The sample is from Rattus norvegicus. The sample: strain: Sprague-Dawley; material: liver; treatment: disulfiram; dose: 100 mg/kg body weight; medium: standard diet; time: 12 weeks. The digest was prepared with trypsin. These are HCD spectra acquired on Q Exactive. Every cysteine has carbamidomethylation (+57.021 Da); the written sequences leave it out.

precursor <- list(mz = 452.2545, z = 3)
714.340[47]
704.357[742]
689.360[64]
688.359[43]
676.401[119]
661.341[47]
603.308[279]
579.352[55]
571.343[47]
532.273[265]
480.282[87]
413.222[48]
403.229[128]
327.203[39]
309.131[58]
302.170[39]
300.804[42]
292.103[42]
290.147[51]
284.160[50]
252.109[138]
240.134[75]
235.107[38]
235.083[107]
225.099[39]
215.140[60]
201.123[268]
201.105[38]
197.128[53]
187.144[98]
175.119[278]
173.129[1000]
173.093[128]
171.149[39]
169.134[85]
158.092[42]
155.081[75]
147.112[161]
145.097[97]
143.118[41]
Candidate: NHGLEKPVSFVK 99%
Molecular formula: C62H99N17O17 | Intensity explained: 17% | Backbone bonds with an ion: 7 of 11 | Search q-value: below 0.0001 | Stretches of unproven order: N1-H2, L4-K6, F10-V11
Peak labels: 147.11 y1, 252.11 b2, 676.40 y6, 235.08 b2-NH3, 480.28 y4, 309.13 b3, 579.35 y5, 197.13 y3++, 661.34 b6-H2O, 292.10 b3-NH3